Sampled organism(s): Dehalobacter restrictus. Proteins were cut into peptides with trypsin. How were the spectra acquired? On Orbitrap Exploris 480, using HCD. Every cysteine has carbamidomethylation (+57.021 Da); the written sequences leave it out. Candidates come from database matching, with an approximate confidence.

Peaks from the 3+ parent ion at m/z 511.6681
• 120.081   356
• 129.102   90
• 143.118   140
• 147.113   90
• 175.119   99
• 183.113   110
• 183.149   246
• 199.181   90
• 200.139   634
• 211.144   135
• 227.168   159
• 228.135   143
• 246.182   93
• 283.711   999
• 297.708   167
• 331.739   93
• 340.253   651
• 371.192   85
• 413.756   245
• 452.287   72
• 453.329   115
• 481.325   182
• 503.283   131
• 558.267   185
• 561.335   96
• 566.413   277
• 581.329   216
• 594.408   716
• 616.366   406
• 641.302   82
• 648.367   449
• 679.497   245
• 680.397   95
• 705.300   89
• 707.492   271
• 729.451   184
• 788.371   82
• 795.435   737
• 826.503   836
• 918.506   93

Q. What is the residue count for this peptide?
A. 13 residues in total.

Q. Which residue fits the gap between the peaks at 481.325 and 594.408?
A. Difference 113.083, in line with leucine or isoleucine (L/I) (residue mass 113.084).

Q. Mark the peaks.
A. y(1) = 147.113 | y(2) = 246.182 | y(4) = 503.283 | y(5) = 616.366 | y(6) = 729.451 | y(7) = 826.503 | y(7)++ = 413.756 | b(4) = 481.325 | b(5) = 594.408 | b(5)++ = 297.708 | b(6) = 707.492 | y(1)-H2O = 129.102 | a(4) = 453.329 | a(5) = 566.413 | a(6) = 679.497 | internal-IQE = 371.192 | internal-PIIQ = 452.287 | internal-PIIQE = 581.329 | internal-PIIQEV = 680.397

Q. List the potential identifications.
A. RKPVILPIIQEVK, probability 99%